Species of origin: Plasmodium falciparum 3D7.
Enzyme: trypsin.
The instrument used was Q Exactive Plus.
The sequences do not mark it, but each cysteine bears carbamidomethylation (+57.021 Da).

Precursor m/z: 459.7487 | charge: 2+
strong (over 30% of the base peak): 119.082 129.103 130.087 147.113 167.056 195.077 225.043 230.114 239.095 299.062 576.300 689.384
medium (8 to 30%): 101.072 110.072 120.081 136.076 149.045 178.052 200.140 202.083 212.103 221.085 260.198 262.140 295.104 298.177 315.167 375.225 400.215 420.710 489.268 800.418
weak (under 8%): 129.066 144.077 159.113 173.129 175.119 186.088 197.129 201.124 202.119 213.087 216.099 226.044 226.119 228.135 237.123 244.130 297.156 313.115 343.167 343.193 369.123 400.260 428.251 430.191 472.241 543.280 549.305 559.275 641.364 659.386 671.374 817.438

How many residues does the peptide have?
The peptide has 8 residues.

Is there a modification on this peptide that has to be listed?
Modifications to report: none.

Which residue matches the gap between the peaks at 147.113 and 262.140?
Between the peaks lies a gap of 115.027, matching aspartate (D), for which the residue mass is 115.027.

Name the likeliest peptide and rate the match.
TQLSNLDK, 99%

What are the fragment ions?
101.072 = imm(Q); 129.103 = y1-H2O; 130.087 = y1-NH3; 147.113 = y1; 173.129 = internal LS-CO; 200.140 = internal NL-CO; 201.124 = internal LS; 202.083 = internal SN; 202.119 = a2; 212.103 = b2-H2O; 213.087 = b2-NH3; 228.135 = internal NL; 230.114 = b2; 244.130 = y2-H2O; 262.140 = y2; 297.156 = internal LSN-H2O; 315.167 = internal LSN; 375.225 = y3; 400.215 = y7-H2O^2+; 428.251 = internal LSNL; 430.191 = internal SNLD; 472.241 = y4-NH3; 489.268 = y4; 559.275 = y5-NH3; 576.300 = y5; 671.374 = y6-H2O; 689.384 = y6; 800.418 = y7-NH3; 817.438 = y7